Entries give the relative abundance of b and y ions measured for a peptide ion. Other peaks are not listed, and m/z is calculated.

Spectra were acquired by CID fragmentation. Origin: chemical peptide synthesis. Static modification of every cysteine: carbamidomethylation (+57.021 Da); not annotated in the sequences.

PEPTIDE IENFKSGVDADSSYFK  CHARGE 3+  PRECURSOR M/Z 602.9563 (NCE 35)
243.1339(25.0) = b2
294.1812(2.0) = y2
360.1898(1.0) = b6++
373.6714(1.0) = y6++
409.1900(2.0) = y7++
438.2347(14.0) = b8++
457.2445(5.0) = y3
466.7034(9.0) = y8++
495.7482(17.0) = b9++
504.2453(2.0) = b4
516.2377(6.0) = y9++
531.2667(11.0) = b10++
544.2766(7.0) = y4
544.7484(5.0) = y10++
588.7802(14.0) = b11++
631.3086(15.0) = y5
632.3402(13.0) = b5
652.3119(2.0) = y12++
675.8123(2.0) = b13++
719.3723(4.0) = b6
725.8461(3.0) = y13++
746.3356(32.0) = y6
757.3439(3.0) = b14++
776.3937(4.0) = b7
782.8676(100.0) = y14++
817.3727(19.0) = y7
830.8781(4.0) = b15++
847.3889(21.0) = y15++
875.4622(10.0) = b8
932.3996(28.0) = y8
1031.4680(2.0) = y9
1088.4895(1.0) = y10
1175.5215(3.0) = y11
1176.5531(1.0) = b11

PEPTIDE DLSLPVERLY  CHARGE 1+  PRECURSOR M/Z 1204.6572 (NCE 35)
451.2664(5.0) = y3
776.4301(5.0) = y6
889.5142(3.0) = y7
910.4993(12.0) = b8
976.5462(4.0) = y8
1023.5833(7.0) = b9
1089.6302(100.0) = y9

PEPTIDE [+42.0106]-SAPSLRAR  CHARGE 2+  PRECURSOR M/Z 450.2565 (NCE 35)
175.1190(22.0) = y1
201.0870(3.0) = b2
246.1561(9.0) = y2
258.1743(3.0) = y4++
298.1397(3.0) = b3
301.6903(2.0) = y5++
350.2166(100.0) = y6++
363.2007(1.0) = b7++
385.1718(10.0) = b4
385.7352(34.0) = y7++
402.2572(6.0) = y3
498.2558(13.0) = b5
515.3412(5.0) = y4
602.3733(9.0) = y5
654.3569(11.0) = b6
699.4260(16.0) = y6
725.3940(21.0) = b7

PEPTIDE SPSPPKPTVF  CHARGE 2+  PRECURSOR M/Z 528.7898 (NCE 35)
166.0863(30.0) = y1
185.0921(21.0) = b2
265.1547(7.0) = y2
272.1241(14.0) = b3
344.7050(7.0) = y6++
369.1768(4.0) = b4
393.2314(27.0) = y7++
436.7475(100.0) = y8++
446.2504(47.0) = b9++
463.2551(14.0) = y4
466.2296(2.0) = b5
485.2738(8.0) = y9++
591.3501(3.0) = y5
594.3246(10.0) = b6
688.4028(37.0) = y6
785.4556(59.0) = y7
792.4250(12.0) = b8
872.4876(24.0) = y8
891.4935(93.0) = b9

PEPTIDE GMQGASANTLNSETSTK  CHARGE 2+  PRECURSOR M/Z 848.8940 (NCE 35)
248.1605(1.3) = y2
317.1278(3.8) = b3
335.1925(3.8) = y3
374.1493(1.3) = b4
436.2402(20.3) = y4
440.2245(3.8) = y8++
445.1864(13.9) = b5
532.2184(10.1) = b6
547.7698(1.3) = y10++
565.2828(8.9) = y5
583.2884(2.5) = y11++
603.2555(17.7) = b7
626.8044(11.4) = y12++
652.3148(31.6) = y6
717.2985(10.1) = b8
754.8630(60.7) = y15++
766.3577(58.3) = y7
818.3461(22.8) = b9
879.4418(32.9) = y8
931.4302(11.4) = b10
980.4895(46.8) = y9
1045.4731(10.1) = b11
1094.5323(65.8) = y10
1132.5051(3.8) = b12
1165.5696(44.3) = y11
1252.6016(100.0) = y12
1261.5477(13.9) = b13
1323.6387(12.7) = y13
1362.5955(8.9) = b14
1380.6602(38.0) = y14
1449.6274(3.8) = b15
1550.6752(5.1) = b16

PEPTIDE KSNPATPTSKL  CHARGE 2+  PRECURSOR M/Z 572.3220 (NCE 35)
216.1343(27.5) = b2
260.1969(15.9) = y2
300.1610(1.4) = b6++
323.6921(1.4) = y6++
330.1772(14.5) = b3
347.2289(7.2) = y3
399.2112(4.3) = b8++
407.7371(8.7) = y8++
427.2299(2.9) = b4
448.2766(1.4) = y4
464.7585(4.3) = y9++
498.2671(43.5) = b5
506.7747(11.6) = b10++
545.3293(100.0) = y5
599.3148(92.8) = b6
646.3770(29.0) = y6
696.3675(1.4) = b7
717.4141(4.3) = y7
797.4152(39.1) = b8
814.4669(63.8) = y8
884.4472(65.2) = b9
928.5098(23.2) = y9
1012.5422(7.2) = b10
1015.5419(63.8) = y10

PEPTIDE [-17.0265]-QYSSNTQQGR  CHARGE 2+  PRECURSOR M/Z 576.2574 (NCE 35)
175.1190(7.0) = y1
232.1404(45.0) = y2
275.1026(4.0) = b2
352.1777(5.0) = y6++
360.1990(100.0) = y3
362.1347(21.0) = b3
395.6937(13.0) = y7++
439.2097(95.0) = y8++
449.1667(10.0) = b4
488.2576(60.0) = y4
520.7414(3.0) = y9++
563.2096(27.0) = b5
589.3052(67.0) = y5
664.2573(75.0) = b6
703.3482(34.0) = y6
790.3802(23.0) = y7
792.3159(36.0) = b7
877.4122(2.0) = y8
920.3745(47.0) = b8
977.3959(11.0) = b9

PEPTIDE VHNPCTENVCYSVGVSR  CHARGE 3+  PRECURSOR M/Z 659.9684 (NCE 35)
237.1346(5.0) = b2
262.1510(21.0) = y2
302.6743(1.0) = y6++
351.1775(3.0) = b3
361.2194(18.0) = y3
384.2060(5.0) = y7++
418.2408(100.0) = y4
419.6793(19.0) = b7++
464.2213(39.0) = y8++
476.7007(17.0) = b8++
513.7555(15.0) = y9++
517.3093(57.0) = y5
526.2349(97.0) = b9++
570.7770(8.0) = y10++
604.3413(61.0) = y6
606.2502(36.0) = b10++
608.2609(9.0) = b5
635.2982(7.0) = y11++
685.8221(5.0) = y12++
687.7819(35.0) = b11++
709.3086(6.0) = b6
731.2979(31.0) = b12++
767.4046(79.0) = y7
780.8322(53.0) = b13++
809.3428(28.0) = b14++
814.3638(10.0) = y14++
838.3512(16.0) = b7
858.8771(58.0) = b15++
871.3853(6.0) = y15++
902.3931(14.0) = b16++
927.4353(93.0) = y8
952.3942(15.0) = b8
1026.5037(7.0) = y9
1051.4625(26.0) = b9
1140.5466(5.0) = y10
1211.4932(5.0) = b10

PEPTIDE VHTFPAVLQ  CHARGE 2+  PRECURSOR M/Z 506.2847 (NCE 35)
147.0764(16.0) = y1
237.1346(2.0) = b2
243.1290(6.0) = b4++
260.1605(56.0) = y2
338.1823(2.0) = b3
359.2289(7.0) = y3
376.7081(4.0) = b7++
430.2660(2.0) = y4
433.2502(32.0) = b8++
456.7505(3.0) = y8++
485.2507(19.0) = b4
527.3188(14.0) = y5
653.3406(6.0) = b6
674.3872(2.0) = y6
752.4090(84.0) = b7
775.4349(1.0) = y7
865.4930(100.0) = b8

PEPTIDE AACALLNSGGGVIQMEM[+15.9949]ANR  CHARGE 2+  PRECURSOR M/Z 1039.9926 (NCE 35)
303.1122(2.1) = b3
360.1990(5.2) = y3
374.1493(5.2) = b4
487.2333(18.8) = b5
507.2344(9.4) = y4
582.7786(3.1) = y10++
600.3174(17.7) = b6
611.2894(2.1) = y11++
636.2770(20.8) = y5
639.8001(1.0) = y12++
683.3161(4.2) = y13++
714.3604(16.7) = b7
740.3376(5.2) = y14++
767.3174(41.7) = y6
796.8796(12.5) = y15++
801.3923(17.7) = b8
853.4216(13.5) = y16++
858.4138(12.5) = b9
888.9402(4.2) = y17++
895.3760(65.6) = y7
915.4353(7.3) = b10
968.9555(14.6) = y18++
972.4567(11.5) = b11
1004.4741(15.6) = y19++
1008.4601(100.0) = y8
1071.5251(18.8) = b12
1107.5286(9.4) = y9
1164.5500(22.9) = y10
1184.6093(42.7) = b13
1221.5714(34.4) = y11
1278.5929(45.8) = y12
1312.6678(16.7) = b14
1365.6250(70.8) = y13
1443.7083(13.5) = b15
1479.6678(53.1) = y14
1572.7509(10.4) = b16
1592.7520(31.2) = y15
1705.8361(5.2) = y16
1719.7863(5.2) = b17
1776.8732(2.1) = y17
1790.8234(3.1) = b18
1904.8663(6.2) = b19

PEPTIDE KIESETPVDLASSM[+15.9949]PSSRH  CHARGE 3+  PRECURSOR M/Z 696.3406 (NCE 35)
242.1863(2.0) = b2
292.1510(7.0) = y5++
312.1779(9.0) = y2
365.6687(4.0) = y6++
371.2289(5.0) = b3
393.2056(1.0) = b7++
399.2099(4.0) = y3
409.1847(3.0) = y7++
452.7007(9.0) = y8++
458.2609(1.0) = b4
486.2419(6.0) = y4
488.2193(5.0) = y9++
500.2533(9.0) = b9++
544.7613(12.0) = y10++
556.7953(11.0) = b10++
583.2947(100.0) = y5
587.3035(7.0) = b5
592.3139(13.0) = b11++
602.2748(4.0) = y11++
635.8299(4.0) = b12++
679.3459(5.0) = b13++
688.3512(10.0) = b6
700.3354(3.0) = y13++
730.3301(15.0) = y6
750.8592(16.0) = y14++
752.8636(2.0) = b14++
815.3805(4.0) = y15++
817.3621(17.0) = y7
858.8965(26.0) = y16++
884.4724(6.0) = b8
888.4220(1.0) = b17++
904.3942(29.0) = y8
923.4178(54.0) = y17++
966.4726(32.0) = b18++
975.4313(13.0) = y9
979.9598(61.0) = y18++
999.4993(26.0) = b9
1088.5153(4.0) = y10
1112.5834(8.0) = b10
1183.6205(10.0) = b11
1203.5422(3.0) = y11
1270.6525(4.0) = b12
1357.6846(1.0) = b13
1399.6635(1.0) = y13
1504.7200(2.0) = b14

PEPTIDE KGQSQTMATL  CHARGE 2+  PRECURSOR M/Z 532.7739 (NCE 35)
233.1496(29.0) = y2
304.1867(9.0) = y3
314.1823(3.0) = b3
401.2143(3.0) = b4
416.7027(13.0) = b8++
435.2272(5.0) = y4
467.2266(100.0) = b9++
630.3206(7.0) = b6
664.3334(2.0) = y6
751.3655(3.0) = y7
761.3610(24.0) = b7
832.3982(63.0) = b8
933.4459(30.0) = b9
936.4455(11.0) = y9

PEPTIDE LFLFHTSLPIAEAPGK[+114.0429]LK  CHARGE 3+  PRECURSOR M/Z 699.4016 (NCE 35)
260.1969(1.0) = y2
261.1598(2.0) = b2
328.7081(10.0) = y5++
364.2267(4.0) = y6++
374.2438(2.0) = b3
428.7480(2.0) = y7++
464.2665(4.0) = y8++
502.3347(2.0) = y3
520.8086(1.0) = y9++
521.3123(1.0) = b4
528.7975(8.0) = b9++
559.3562(5.0) = y4
569.3350(14.0) = y10++
585.3395(7.0) = b10++
620.8581(8.0) = b11++
625.8770(3.0) = y11++
656.4090(100.0) = y5
658.3712(4.0) = b5
685.3793(9.0) = b12++
719.9169(1.0) = y13++
720.8979(7.0) = b13++
727.4461(17.0) = y6
759.4188(2.0) = b6
769.4243(2.0) = b14++
788.4463(3.0) = y14++
797.9351(1.0) = b15++
846.4509(2.0) = b7
856.4887(17.0) = y7
861.9805(3.0) = y15++
919.0040(9.0) = b16++
927.5258(14.0) = y8
959.5349(15.0) = b8
975.5460(4.0) = b17++
992.0568(1.0) = y17++
1040.6099(2.0) = y9
1056.5876(1.0) = b9
1137.6626(1.0) = y10
1169.6718(7.0) = b10
1240.7089(2.0) = b11
1369.7515(1.0) = b12
1440.7886(3.0) = b13

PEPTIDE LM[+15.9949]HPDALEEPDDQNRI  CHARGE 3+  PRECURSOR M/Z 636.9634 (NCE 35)
288.2030(1.0) = y2
398.1856(6.0) = b3
402.2459(5.0) = y3
429.2092(100.0) = y7++
462.2182(13.0) = b8++
493.7305(8.0) = y8++
495.2384(3.0) = b4
526.7395(36.0) = b9++
530.3045(4.0) = y4
558.2518(3.0) = y9++
575.2659(5.0) = b10++
610.2654(2.0) = b5
614.7938(2.0) = y10++
645.3315(6.0) = y5
681.3025(6.0) = b6
690.2928(4.0) = b12++
754.3221(5.0) = b13++
756.3522(3.0) = y13++
760.3584(7.0) = y6
794.3865(11.0) = b7
811.3436(3.0) = b14++
824.8817(1.0) = y14++
857.4112(51.0) = y7
889.3941(7.0) = b15++
923.4291(14.0) = b8
986.4537(5.0) = y8
1052.4717(35.0) = b9